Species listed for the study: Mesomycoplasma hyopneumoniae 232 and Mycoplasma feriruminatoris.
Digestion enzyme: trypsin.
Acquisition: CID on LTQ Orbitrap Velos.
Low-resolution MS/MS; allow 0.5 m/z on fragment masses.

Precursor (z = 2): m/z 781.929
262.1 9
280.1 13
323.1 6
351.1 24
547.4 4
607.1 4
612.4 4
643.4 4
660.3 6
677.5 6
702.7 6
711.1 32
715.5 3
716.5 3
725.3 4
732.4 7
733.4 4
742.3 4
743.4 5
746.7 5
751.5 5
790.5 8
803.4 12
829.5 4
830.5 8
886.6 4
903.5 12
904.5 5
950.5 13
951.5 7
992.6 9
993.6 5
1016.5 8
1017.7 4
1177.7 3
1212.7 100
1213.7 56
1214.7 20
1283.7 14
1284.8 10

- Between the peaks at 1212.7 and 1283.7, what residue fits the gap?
  The distance between the peaks is 71.0, which fits the residue mass of alanine (A), 71.0.

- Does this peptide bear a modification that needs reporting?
  No, there is none to report.

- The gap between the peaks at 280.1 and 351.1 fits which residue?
  The separation is 71.0, consistent with alanine (A) at residue mass 71.0.

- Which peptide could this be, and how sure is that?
  AAHAPVIIIQNEMR, probability 99%

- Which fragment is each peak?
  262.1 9 b3-H2O
280.1 13 b3
323.1 6 a4
351.1 24 b4
547.4 4 b6
607.1 4 y10^2+
612.4 4 ?
643.4 4 b7-NH3
660.3 6 ?
677.5 6 y5
702.7 6 ?
711.1 32 y12^2+
715.5 3 ?
716.5 3 ?
725.3 4 ?
732.4 7 ?
733.4 4 ?
742.3 4 ?
743.4 5 ?
746.7 5 ?
751.5 5 ?
790.5 8 y6
803.4 12 ?
829.5 4 ?
830.5 8 ?
886.6 4 b9
903.5 12 y7
904.5 5 y7 M+1
950.5 13 ?
951.5 7 ?
992.6 9 ?
993.6 5 ?
1016.5 8 y8
1017.7 4 y8 M+1
1177.7 3 ?
1212.7 100 y10
1213.7 56 y10 M+1
1214.7 20 ?
1283.7 14 y11
1284.8 10 y11 M+1

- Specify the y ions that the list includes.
  y5, y6, y7, y8, y10, y11 and y12.

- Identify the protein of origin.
  DNA-directed RNA polymerase subunit beta' (rpoC, Q5ZZS2, Mesomycoplasma hyopneumoniae), residues 366 to 379.

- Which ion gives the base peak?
  The ion y10 accounts for m/z 1212.7: the last 10 residues (PVIIIQNEMR), charge 1+.